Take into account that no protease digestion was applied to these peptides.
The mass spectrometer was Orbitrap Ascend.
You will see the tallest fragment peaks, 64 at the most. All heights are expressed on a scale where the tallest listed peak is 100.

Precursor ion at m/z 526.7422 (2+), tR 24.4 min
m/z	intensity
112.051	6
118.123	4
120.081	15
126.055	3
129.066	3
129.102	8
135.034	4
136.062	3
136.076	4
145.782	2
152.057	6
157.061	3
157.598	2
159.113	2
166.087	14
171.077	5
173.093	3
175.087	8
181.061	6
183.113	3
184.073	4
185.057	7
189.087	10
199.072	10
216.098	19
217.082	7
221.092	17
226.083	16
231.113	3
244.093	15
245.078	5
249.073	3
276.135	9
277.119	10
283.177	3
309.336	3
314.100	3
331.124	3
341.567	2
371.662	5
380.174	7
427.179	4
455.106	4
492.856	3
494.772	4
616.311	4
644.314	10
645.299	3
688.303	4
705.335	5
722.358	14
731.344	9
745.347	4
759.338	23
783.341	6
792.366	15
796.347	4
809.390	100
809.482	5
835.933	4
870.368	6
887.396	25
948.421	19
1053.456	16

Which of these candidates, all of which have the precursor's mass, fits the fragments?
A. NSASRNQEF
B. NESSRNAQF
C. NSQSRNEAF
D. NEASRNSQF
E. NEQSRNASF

NESSRNAQF (B).

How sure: near certain
Fragment matches: 120.081 is F immonium | 166.087 is y1 | 189.087 is int(ES-CO) | 199.072 is int(ES-H2O) | 216.098 is a2 | 217.082 is int(ES) | 226.083 is b2-H2O | 244.093 is b2 | 276.135 is y2-H2O | 277.119 is y2-NH3 | 314.100 is b3-NH3 | 331.124 is b3 | 371.662 is b7-NH3++ | 380.174 is b7++ | 688.303 is b6 | 705.335 is y6-NH3 | 722.358 is y6 | 731.344 is a7 | 759.338 is b7 | 792.366 is y7-NH3 | 809.390 is y7 | 870.368 is b8-NH3 | 887.396 is b8